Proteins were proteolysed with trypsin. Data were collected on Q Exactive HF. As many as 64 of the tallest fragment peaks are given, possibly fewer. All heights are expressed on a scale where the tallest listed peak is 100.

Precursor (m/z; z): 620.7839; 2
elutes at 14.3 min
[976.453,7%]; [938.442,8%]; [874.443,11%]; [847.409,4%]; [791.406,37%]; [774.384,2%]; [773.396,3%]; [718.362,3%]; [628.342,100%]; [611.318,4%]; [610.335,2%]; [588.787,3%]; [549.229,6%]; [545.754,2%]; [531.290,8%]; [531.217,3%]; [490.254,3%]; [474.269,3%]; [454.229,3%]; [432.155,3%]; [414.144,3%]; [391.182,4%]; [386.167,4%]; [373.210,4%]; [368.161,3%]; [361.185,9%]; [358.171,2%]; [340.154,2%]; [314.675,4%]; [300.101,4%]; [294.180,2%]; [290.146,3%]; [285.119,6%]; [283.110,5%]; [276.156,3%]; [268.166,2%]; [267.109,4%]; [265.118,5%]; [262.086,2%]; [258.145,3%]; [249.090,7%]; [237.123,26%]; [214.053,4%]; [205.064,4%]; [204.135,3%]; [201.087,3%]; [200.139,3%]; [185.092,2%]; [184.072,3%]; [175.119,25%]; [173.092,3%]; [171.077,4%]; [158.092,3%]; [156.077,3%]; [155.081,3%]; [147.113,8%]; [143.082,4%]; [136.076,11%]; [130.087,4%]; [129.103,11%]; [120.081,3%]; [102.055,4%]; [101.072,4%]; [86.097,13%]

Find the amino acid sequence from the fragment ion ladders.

For the precursor at m/z 620.7839 in charge state 2+, the neutral mass is 1239.553 Da.

y ladder, read from the C-terminal end, beginning with water plus a proton (19.018):
y1 175.119: +156.101 = R
y2 290.146: +115.027 = D
y3 361.185: +71.039 = A
y4 474.269: +113.084 = L/I
y5 531.290: +57.021 = G
y6 628.342: +97.052 = P
y7 791.406: +163.064 = Y
y8 938.442: +147.036 = M(+15.99)
Gap from the last y ion to MH+: 302.12 = a gap of unknown composition

The steps fix [302.12 Da]M[Oxidation]YPGLADR, where a mass stands for residues that they leave open. I and L are not distinguished.

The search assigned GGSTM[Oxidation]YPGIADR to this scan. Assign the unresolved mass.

The gap of 302.12 is GGST, calculated 302.123.
The whole peptide comes to 1239.555 Da, against 1239.553 measured.

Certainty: 0.99
Ions assigned:
L/I immonium: 86.097
Y immonium: 136.076
internal PG: 155.081
y1-NH3: 158.092
y1: 175.119
b3-H2O: 184.072
internal TM[Oxidation]: 249.090
internal PGI: 268.166
b4-H2O: 285.119
y2: 290.146
y6 2+: 314.675
y3: 361.185
b5-CH4SO: 386.167
b5-H2O: 432.155
internal PGIAD: 454.229
y4: 474.269
y5: 531.290
b6-CH4SO: 549.229
precursor-CH4SO 2+: 588.787
y6-H2O: 610.335
y6-NH3: 611.318
y6: 628.342
y7-H2O: 773.396
y7-NH3: 774.384
y7: 791.406
y8-CH4SO: 874.443
y8: 938.442